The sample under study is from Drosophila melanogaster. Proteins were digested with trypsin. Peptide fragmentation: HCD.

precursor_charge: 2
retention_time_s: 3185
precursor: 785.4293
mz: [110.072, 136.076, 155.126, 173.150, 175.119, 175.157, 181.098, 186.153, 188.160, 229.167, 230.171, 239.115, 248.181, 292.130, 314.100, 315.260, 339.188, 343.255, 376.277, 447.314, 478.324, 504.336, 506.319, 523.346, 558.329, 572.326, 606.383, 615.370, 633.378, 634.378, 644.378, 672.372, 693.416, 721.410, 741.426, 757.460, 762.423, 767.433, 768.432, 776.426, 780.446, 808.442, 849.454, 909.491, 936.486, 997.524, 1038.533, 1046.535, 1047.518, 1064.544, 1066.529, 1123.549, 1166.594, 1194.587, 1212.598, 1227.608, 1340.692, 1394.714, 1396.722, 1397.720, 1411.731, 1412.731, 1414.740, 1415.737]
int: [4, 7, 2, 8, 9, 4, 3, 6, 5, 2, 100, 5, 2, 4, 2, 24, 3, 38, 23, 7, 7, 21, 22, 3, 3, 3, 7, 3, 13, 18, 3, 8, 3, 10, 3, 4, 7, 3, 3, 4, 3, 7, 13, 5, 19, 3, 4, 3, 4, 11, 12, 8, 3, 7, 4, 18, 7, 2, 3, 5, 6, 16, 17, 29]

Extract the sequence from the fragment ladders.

Precursor record: m/z 785.4293 | charge 2+ | neutral mass 1568.844 Da.

Starting from water plus a proton (19.018), the y series reads from the C-terminus:
y1 376.277: +357.259 = K(+229.16)
y2 447.314: +71.037 = A
y3 504.336: +57.022 = G
y4 633.378: +129.042 = E
y5 762.423: +129.045 = E
y6 849.454: +87.031 = S
y7 936.486: +87.032 = S
y8 1064.544: +128.058 = Q
y9 1227.608: +163.064 = Y
MH+ exceeds the last y ion by 342.24, corresponding to L/I with the terminal +229.16

Beginning at a proton (1.007), read the b ions from the N-terminus:
b1 343.255: +342.248 = L/I with the terminal +229.16
b2 506.319: +163.064 = Y
b3 634.378: +128.059 = Q
b4 721.410: +87.032 = S
b5 808.442: +87.032 = S
b7 1066.529: +258.087 = perhaps E + E
b8 1123.549: +57.020 = G
b9 1194.587: +71.038 = A
MH+ minus water minus the last b ion: 357.25 = K(+229.16)

The sequence assigned to this spectrum is [TMT6plex]-LYQSSEEGAK[TMT6plex], and its computed mass is 1568.845 Da. Note that the steps do not separate L from I.

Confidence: 0.99
Labelled peaks: {"136.076": "imm Y", "230.171": "cleaved tag", "292.130": "internal-YQ", "315.260": "a1", "343.255": "b1", "376.277": "y1", "447.314": "y2", "478.324": "a2", "504.336": "y3", "506.319": "b2", "606.383": "a3", "615.370": "y4-H2O", "633.378": "y4", "634.378": "b3", "693.416": "a4", "721.410": "b4", "762.423": "y5", "776.426": "p-H2O^2", "780.446": "a5", "808.442": "b5", "849.454": "y6", "936.486": "y7", "1038.533": "a7", "1046.535": "y8-H2O", "1047.518": "y8-NH3", "1064.544": "y8", "1066.529": "b7", "1123.549": "b8", "1166.594": "a9", "1194.587": "b9", "1227.608": "y9"}